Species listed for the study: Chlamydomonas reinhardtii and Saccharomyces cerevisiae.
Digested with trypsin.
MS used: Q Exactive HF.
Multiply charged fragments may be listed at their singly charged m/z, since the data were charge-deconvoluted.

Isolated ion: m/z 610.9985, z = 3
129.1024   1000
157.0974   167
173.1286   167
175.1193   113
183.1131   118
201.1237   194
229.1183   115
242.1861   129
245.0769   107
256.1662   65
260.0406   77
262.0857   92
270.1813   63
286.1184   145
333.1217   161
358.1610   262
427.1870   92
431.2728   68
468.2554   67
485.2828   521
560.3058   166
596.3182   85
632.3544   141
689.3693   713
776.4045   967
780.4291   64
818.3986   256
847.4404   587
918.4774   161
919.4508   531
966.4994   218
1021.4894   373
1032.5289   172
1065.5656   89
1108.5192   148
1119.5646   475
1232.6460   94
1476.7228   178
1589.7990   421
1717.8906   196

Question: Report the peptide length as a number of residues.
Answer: 15 residues.

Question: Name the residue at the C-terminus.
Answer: R, arginine.

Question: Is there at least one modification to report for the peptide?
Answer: Modifications to report: none.

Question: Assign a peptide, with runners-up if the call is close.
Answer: LKLDEISLTEEEKQR (confidence 0.99)

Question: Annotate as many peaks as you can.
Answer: {"175.1193": "y1", "242.1861": "b2", "358.1610": "int LDE", "431.2728": "y3", "818.3986": "y6", "919.4508": "y7", "1032.5289": "y8", "1119.5646": "y9", "1232.6460": "y10", "1476.7228": "y12", "1589.7990": "y13", "1717.8906": "y14"}